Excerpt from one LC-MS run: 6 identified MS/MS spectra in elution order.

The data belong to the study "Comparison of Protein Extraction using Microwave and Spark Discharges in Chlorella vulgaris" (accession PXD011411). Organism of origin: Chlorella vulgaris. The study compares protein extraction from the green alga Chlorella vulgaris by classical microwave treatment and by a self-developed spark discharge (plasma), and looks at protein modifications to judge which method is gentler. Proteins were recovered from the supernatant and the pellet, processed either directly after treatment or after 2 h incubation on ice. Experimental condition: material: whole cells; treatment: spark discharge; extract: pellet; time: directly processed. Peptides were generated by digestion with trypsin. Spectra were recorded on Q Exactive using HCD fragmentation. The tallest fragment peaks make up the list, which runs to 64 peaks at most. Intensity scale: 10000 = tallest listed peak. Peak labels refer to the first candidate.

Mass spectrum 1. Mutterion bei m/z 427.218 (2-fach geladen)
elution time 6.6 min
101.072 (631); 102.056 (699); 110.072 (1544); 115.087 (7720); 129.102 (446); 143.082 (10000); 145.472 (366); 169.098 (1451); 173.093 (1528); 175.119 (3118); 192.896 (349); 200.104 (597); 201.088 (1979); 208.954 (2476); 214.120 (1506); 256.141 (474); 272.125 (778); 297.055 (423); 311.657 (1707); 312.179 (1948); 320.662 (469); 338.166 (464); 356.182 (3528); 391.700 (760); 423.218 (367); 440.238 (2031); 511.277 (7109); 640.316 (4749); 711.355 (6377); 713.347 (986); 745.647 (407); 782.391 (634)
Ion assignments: imm. Q 101.072, imm. E 102.056, imm. H 110.072, a2 115.087, b2 143.082, AE-CO internal 173.093, y1 175.119, AQ internal 200.104, AE internal 201.088, b3 214.120, y4^2 256.141, AAE internal 272.125, y5-H2O^2 311.657, y2 312.179, y5^2 320.662, y6^2 356.182, y7^2 391.700, y3 440.238, y4 511.277, y5 640.316, y6 711.355, y7 782.391
Likeliest peptide: AAAEAQHR
Chance of being right: 99%
Lower-ranked matches: n/a
Modifications: none | Share of listed intensity explained: 89% | Precursor neutral mass: 852.421 Da

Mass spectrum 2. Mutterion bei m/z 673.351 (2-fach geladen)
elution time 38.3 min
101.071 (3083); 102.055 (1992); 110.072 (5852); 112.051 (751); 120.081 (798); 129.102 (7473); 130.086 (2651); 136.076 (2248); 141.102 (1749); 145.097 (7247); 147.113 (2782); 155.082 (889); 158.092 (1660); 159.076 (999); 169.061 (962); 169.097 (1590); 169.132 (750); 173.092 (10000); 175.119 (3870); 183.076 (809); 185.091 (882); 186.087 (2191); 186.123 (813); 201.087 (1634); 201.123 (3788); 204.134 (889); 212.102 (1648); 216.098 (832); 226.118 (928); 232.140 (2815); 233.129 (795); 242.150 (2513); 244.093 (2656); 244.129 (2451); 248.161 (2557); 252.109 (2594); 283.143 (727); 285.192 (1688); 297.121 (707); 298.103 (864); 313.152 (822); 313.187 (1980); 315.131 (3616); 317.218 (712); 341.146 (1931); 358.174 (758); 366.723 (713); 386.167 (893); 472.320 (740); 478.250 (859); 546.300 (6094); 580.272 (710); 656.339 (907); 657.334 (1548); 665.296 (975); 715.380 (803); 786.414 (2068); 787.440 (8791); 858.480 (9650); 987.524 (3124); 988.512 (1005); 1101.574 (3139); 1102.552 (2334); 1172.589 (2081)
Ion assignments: imm. Q 101.071, imm. E 102.055, a2 145.097, b2-H2O 155.082, y1-NH3 158.092, b2 173.092, y1 175.119, EA-H2O internal 183.076, AN internal 186.087, EA internal 201.087, TN internal 216.098, b3-H2O 226.118, y2 232.140, LQ internal 242.150, NE internal 244.093, b3 244.129, ANE-H2O internal 297.121, ALQ internal 313.187, ANE internal 315.131, b4-NH3 341.146, b4 358.174, AANE internal 386.167, y5 546.300, y6-H2O 656.339, y6-NH3 657.334, y7 787.440, y8 858.480, y9 987.524, y10 1101.574, y11 1172.589
Likeliest peptide: TAANEALQTNVGR via the M+1 peak
Chance of being right: 99%
Lower-ranked matches: n/a
Modifications: none | Share of listed intensity explained: 61% | Precursor neutral mass: 1344.687 Da (M+1 peak)

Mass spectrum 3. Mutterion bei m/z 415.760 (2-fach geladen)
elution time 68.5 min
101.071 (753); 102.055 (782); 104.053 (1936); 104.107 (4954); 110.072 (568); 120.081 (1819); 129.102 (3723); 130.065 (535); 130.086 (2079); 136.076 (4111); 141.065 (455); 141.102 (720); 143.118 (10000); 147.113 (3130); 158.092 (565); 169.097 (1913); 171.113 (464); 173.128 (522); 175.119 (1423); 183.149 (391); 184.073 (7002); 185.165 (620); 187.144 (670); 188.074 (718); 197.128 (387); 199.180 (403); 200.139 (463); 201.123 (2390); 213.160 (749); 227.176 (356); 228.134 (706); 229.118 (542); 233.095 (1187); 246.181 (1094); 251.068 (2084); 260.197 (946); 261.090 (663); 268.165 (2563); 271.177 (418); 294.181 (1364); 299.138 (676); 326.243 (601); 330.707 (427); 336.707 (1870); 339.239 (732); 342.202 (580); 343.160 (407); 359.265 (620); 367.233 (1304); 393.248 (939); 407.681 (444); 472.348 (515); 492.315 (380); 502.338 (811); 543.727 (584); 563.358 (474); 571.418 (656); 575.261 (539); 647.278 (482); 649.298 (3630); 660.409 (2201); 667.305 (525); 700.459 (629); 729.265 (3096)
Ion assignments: imm. F 120.081, y1-H2O 129.102, y1-NH3 130.086, a1 143.118, y1 147.113, b1 171.113, b2 268.165, y2 294.181, y6^2 330.707, PAVV internal 367.233, y3 393.248, y4 492.315, y5 563.358, y6 660.409
Likeliest peptide: (+57.02)-LPAVVFK
Chance of being right: 85%
Lower-ranked matches: n/a
Modifications: carbamidomethylation on the N-terminus | Share of listed intensity explained: 35% | Precursor neutral mass: 829.505 Da

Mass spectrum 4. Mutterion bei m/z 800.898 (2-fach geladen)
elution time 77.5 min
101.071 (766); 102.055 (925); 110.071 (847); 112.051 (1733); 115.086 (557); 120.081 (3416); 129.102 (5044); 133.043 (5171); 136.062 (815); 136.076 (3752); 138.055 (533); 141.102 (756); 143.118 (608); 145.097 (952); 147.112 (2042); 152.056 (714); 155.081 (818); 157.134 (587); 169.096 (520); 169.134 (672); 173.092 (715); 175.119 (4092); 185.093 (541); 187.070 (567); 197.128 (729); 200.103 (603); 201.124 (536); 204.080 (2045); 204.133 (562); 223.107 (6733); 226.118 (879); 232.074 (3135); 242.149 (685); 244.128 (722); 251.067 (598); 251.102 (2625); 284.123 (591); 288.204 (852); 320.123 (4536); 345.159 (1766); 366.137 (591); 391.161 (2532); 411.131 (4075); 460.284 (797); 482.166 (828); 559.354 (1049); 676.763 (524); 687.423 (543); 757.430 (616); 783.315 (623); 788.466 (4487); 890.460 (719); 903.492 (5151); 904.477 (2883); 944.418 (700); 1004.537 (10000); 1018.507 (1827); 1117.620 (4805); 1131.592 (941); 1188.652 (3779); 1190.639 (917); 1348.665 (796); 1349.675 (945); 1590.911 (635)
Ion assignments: imm. Q 101.071, imm. C(cam) 133.043, imm. Y 136.076, AT-CO internal 145.097, AT-H2O internal 155.081, AT internal 173.092, y1 175.119, C(+57.02)A-CO internal 204.080, a2 223.107, C(+57.02)A internal 232.074, b2 251.102, y2 288.204, C(+57.02)AL internal 345.159, b3 411.131, y4 460.284, b4 482.166, y5 559.354, y6 687.423, y7 788.466, y8 903.492, y9 1004.537, y10 1117.620, y11 1188.652, y12 1348.665, y12 iso1 1349.675
Likeliest peptide: SYC(+57.02)ALTDTQVATLR via the M+2 peak
Chance of being right: 99%
Lower-ranked matches: n/a
Modifications: carbamidomethylation on C3 | Share of listed intensity explained: 61% | Precursor neutral mass: 1599.781 Da (M+2 peak)

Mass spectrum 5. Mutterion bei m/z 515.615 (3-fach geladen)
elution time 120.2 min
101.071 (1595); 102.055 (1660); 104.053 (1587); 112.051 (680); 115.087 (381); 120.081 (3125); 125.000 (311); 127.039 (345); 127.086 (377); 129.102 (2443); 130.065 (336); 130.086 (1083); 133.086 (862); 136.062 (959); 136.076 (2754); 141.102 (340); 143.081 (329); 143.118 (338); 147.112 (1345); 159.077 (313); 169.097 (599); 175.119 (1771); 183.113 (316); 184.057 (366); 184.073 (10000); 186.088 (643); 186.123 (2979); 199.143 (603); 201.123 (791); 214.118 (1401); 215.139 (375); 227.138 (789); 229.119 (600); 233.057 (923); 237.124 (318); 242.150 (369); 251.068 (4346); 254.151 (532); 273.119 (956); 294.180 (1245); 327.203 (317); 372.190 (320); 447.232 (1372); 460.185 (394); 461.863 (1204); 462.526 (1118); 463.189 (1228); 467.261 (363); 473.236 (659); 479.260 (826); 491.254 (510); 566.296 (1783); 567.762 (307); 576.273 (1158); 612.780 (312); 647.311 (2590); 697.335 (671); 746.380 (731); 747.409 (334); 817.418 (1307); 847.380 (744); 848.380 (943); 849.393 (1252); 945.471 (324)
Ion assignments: imm. Q 101.071, imm. E 102.055, y1 175.119, a2 186.123, b2 214.118, AVA internal 242.150, ASN internal 273.119, b3 327.203, y4 447.232, b5-H2O 467.261, y9^2 473.236, y5 576.273, y6 647.311, y7 746.380, y8 817.418, y9 945.471
Likeliest peptide: NVLSAIQAVAEASNR via the M+2 peak
Chance of being right: 99%
Lower-ranked matches: n/a
Modifications: none | Share of listed intensity explained: 27% | Precursor neutral mass: 1543.823 Da (M+2 peak)

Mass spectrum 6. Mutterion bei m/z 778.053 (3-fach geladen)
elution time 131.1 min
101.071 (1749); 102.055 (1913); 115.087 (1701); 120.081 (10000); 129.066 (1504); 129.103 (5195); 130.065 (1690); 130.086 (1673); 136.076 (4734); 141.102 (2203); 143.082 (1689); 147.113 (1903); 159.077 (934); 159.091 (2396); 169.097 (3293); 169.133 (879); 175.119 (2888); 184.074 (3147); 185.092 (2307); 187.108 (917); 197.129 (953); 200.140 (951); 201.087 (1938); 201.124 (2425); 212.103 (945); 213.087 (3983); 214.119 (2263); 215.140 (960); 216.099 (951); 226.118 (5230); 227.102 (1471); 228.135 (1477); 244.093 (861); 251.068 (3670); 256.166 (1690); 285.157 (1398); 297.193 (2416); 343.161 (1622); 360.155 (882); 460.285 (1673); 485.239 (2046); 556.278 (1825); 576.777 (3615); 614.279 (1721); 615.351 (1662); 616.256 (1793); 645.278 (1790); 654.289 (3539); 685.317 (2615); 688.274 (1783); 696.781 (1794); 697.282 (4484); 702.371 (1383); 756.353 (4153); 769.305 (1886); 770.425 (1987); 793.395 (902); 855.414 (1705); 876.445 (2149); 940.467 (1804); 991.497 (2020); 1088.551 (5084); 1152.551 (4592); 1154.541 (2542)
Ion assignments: imm. E 102.055, a2 115.087, imm. F 120.081, b2 143.082, imm. W 159.091, y1 175.119, b3 214.119, PAG internal 226.118, AGV internal 228.135, b4 285.157, AAAE internal 343.161, PDF internal 360.155, y4 460.285, b6 485.239, b7 556.278, y9^2 576.777, b8 685.317, b9 756.353, y6 793.395, b10 855.414, y7 940.467, y8-CH4SO 991.497, y9-CH4SO 1088.551, y9 1152.551
Likeliest peptide: AAAAAEAEAVPAGVPDFWM(+15.99)TALR via the M+1 peak
Chance of being right: 85%
Lower-ranked matches: AAAAAEAEAVPAGVPDFW(+15.99)MTALR via the M+1 peak, 10%
Modifications: oxidation on M19 | Share of listed intensity explained: 44% | Precursor neutral mass: 2331.137 Da (M+1 peak)